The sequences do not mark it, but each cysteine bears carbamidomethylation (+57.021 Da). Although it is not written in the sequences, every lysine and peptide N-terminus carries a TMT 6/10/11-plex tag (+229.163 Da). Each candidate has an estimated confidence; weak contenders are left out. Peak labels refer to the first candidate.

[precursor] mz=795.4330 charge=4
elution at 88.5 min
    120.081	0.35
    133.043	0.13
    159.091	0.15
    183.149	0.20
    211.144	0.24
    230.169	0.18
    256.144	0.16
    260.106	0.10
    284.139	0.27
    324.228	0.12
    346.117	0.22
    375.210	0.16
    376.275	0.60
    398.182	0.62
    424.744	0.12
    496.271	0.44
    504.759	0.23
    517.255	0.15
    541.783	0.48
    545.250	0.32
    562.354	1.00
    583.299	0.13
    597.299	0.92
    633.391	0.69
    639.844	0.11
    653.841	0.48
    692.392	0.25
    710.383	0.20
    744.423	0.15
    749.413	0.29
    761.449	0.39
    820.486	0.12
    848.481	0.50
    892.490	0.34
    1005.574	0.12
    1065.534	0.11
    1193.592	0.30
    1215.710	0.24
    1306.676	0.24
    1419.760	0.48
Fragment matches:
562.354 y(2)
597.299 b(9)(2+)
633.391 y(3)
398.182 internal-PWN
376.275 y(1)
848.481 b(6)
1419.760 b(11)
653.841 b(10)(2+)
496.271 b(2)
761.449 y(4)
120.081 imm F
892.490 y(5)
545.250 internal-PWNF
1193.592 b(9)
749.413 b(5)
284.139 internal-PW
692.392 b(4)
1306.676 b(10)
1215.710 y(8)
211.144 internal-IP
504.759 b(7)(2+)
346.117 internal-CGQ
710.383 b(11)(2+)
183.149 internal-IP-CO
230.169 intact tag
256.144 internal-PW-CO
375.210 b(5)(2+)
744.423 y(4)-NH3
159.091 imm W
133.043 imm C(cam)
424.744 b(6)(2+)
820.486 a(6)
324.228 internal-IIP
1005.574 y(6)
1065.534 b(8)
260.106 internal-VC
Top hit: HEPVGVCGQIIPWNFPLLMQAWK
ID confidence: near certain, 99%
Not ruled out: none
Molecular formula: C144[13C]8H230N34[15N]2O34S2
Matched intensity: 93%
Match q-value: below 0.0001
Source protein: Aldehyde dehydrogenase, mitochondrial (Aldh2, P47738)
Position in protein: 175-197
Measured neutral mass: 3177.703 Da
Order taken from the database: H1-E2, P3-V4, P12-F15, P16-L17

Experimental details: The biological source of the sample is Mus musculus. Conditions of this sample: strain: C57BL/6N; sex: male and female mixed in TMT set. Proteins were digested with trypsin. Instrument: Orbitrap Exploris 240, HCD.